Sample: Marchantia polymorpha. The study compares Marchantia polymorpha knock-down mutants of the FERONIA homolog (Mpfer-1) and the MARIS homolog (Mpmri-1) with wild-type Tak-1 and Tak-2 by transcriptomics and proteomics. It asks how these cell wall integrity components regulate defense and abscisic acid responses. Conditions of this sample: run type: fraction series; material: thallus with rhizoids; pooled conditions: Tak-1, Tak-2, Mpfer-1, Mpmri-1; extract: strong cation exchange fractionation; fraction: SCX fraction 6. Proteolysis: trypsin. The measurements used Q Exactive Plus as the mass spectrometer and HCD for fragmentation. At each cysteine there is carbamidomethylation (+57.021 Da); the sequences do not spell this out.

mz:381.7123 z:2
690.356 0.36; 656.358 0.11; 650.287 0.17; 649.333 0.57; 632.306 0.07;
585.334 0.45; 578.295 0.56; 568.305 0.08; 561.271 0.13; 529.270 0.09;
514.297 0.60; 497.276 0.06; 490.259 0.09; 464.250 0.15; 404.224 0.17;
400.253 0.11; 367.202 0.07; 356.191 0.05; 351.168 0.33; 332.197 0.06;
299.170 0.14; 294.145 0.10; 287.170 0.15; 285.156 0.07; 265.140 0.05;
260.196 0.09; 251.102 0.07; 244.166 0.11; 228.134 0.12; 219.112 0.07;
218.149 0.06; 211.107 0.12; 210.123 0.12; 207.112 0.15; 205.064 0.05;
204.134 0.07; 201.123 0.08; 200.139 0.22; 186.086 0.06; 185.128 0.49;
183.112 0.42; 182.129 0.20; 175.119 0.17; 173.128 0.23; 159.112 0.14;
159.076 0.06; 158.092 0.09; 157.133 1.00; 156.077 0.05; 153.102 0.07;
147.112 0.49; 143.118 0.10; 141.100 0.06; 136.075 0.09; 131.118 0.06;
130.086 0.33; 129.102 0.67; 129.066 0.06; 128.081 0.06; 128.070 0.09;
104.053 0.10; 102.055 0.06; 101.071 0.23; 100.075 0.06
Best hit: LANLGM[+15.9949]K (prob. 99%)
Modified residues: oxidation on M6
Backbone bonds with an ion: 6 of 6
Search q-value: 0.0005
Source protein: 4-hydroxy-3-methylbut-2-en-1-yl diphosphate synthase (ferredoxin), chloroplastic (AXG93_4874s1380, A0A176WGN2)
Location: 369-375
Protein's organism: Marchantia polymorpha
Assignments:
imm(M)	104.053
y1-H2O	129.102
y1-NH3	130.086
y1	147.112
a2	157.133
b2	185.128
internal NLG	285.156
y3-CH4SO	287.170
y2	294.145
b3	299.170
y3	351.168
internal ANLG	356.191
y4-CH4SO	400.253
y4	464.250
y5-CH4SO	514.297
y5-NH3	561.271
y5	578.295
y6-CH4SO	585.334
y6-NH3	632.306
y6	649.333